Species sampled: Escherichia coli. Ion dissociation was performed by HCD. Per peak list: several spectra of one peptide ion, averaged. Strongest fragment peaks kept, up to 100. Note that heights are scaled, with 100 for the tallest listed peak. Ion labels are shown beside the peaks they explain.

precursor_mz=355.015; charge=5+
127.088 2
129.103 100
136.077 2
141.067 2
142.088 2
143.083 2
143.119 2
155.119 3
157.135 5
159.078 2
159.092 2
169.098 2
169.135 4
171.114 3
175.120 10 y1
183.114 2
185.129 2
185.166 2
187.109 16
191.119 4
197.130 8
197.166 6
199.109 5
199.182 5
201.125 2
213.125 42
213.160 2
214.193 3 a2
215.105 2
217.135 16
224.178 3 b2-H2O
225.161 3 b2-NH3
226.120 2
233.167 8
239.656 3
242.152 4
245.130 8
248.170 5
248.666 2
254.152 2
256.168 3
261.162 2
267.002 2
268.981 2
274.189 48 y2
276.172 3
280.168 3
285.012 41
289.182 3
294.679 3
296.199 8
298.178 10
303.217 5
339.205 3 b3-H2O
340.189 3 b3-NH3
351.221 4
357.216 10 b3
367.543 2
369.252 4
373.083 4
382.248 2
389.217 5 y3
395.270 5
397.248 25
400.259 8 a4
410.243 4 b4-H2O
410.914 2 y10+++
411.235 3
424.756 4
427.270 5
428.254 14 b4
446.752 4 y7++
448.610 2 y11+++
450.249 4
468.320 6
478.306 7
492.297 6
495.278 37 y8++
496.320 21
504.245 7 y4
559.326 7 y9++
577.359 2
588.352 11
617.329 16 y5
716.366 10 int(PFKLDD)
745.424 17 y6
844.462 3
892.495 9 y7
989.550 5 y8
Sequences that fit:
- KIDAIIKPFKLDDVR (very high, 99%)
Formula: C82H139N21O22; Monoisotopic mass: 1770.0404 Da; Share of listed intensity explained: 32%; Cleavages seen: 12 of 14; From protein: Nitrogen regulatory protein P-II 1 (glnB, P0A9Z1); Residues: 3-17; Order not shown by the fragments: K1-D3